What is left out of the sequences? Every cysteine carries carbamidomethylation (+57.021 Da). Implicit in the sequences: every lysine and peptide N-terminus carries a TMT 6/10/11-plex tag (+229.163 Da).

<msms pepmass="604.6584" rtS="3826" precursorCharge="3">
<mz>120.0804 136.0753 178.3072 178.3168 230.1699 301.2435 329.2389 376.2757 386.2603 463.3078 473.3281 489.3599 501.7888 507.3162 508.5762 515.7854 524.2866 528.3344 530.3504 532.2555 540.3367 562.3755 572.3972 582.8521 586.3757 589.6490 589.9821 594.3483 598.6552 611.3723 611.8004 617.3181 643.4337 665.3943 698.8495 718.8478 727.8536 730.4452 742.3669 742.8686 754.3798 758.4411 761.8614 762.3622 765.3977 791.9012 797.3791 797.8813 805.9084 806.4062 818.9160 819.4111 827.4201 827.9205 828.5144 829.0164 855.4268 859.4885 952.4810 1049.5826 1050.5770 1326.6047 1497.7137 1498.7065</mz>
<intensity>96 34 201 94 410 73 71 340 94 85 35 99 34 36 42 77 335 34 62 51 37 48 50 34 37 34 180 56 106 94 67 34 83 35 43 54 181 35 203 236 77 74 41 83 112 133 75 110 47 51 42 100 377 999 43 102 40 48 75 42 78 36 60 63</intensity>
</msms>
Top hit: unknown
Observed mass: 1810.953 Da

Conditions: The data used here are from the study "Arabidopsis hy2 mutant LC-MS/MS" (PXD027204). The origin of the sample is Arabidopsis thaliana. Sample conditions: strain: Col-4; material: seedlings; genotype: wild type; medium: half-strength Murashige and Skoog, 1% sucrose, agar; fraction: 5. Proteins were subjected to digestion with trypsin. Precursors were fragmented using HCD; instrument: Orbitrap Fusion Lumos.